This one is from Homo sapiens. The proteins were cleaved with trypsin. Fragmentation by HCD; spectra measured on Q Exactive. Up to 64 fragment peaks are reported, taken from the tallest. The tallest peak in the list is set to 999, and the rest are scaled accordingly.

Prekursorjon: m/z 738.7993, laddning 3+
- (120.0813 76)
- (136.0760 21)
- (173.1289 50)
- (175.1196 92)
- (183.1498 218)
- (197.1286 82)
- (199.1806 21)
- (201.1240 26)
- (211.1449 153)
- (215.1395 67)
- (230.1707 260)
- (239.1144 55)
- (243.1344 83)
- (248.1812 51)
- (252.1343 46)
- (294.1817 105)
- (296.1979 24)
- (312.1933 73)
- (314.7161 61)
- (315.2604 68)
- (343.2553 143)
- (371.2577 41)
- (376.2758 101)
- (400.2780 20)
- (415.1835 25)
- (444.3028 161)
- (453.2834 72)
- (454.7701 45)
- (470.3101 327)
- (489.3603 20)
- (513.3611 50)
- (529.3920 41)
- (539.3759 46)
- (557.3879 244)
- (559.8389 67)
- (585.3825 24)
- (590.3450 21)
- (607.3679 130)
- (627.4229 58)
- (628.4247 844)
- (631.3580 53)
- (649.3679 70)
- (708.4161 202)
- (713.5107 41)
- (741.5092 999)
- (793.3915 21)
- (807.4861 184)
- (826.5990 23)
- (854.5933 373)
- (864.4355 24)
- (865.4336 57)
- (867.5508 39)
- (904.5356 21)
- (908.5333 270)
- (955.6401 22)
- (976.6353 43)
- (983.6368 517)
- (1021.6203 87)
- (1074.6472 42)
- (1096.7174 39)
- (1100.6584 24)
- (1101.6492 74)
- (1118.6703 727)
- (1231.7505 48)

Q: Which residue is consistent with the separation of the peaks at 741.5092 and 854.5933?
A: Observed difference: 113.0841. Matching residue: leucine or isoleucine (L/I). Residue mass: 113.0841.

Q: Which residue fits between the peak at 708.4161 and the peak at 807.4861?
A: For a gap of 99.0700, the match is valine (V), with residue mass 99.0684.

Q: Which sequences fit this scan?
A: [TMT6plex]-ITIALLEIPLTVTHPVVR
Confidence: 99%

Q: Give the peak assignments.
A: {"internal TV-CO": 173.1289, "y(1)": 175.1196, "internal IP-CO": 183.1498, "internal PV": 197.1286, "internal TV": 201.1240, "internal IP": 211.1449, "internal TI": 215.1395, "tag ion": 230.1707, "internal TH": 239.1144, "internal LE": 243.1344, "internal PLT-H2O": 294.1817, "internal PVV": 296.1979, "internal PLT": 312.1933, "a(1)": 315.2604, "b(1)": 343.2553, "b(2)": 444.3028, "y(4)-NH3": 453.2834, "y(8)^2+": 454.7701, "y(4)": 470.3101, "a(3)": 529.3920, "b(3)-H2O": 539.3759, "b(3)": 557.3879, "y(10)^2+": 559.8389, "y(5)-NH3": 590.3450, "y(5)": 607.3679, "b(4)": 628.4247, "internal PLTVTH": 649.3679, "y(6)": 708.4161, "a(5)": 713.5107, "b(5)": 741.5092, "y(7)": 807.4861, "a(6)": 826.5990, "b(6)": 854.5933, "y(8)": 908.5333, "a(7)": 955.6401, "b(7)": 983.6368, "y(9)": 1021.6203, "b(8)": 1096.7174, "y(10)-H2O": 1100.6584, "y(10)-NH3": 1101.6492, "y(10)": 1118.6703, "y(11)": 1231.7505}

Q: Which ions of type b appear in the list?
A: b1, b2, b3, b4, b5, b6, b7 and b8.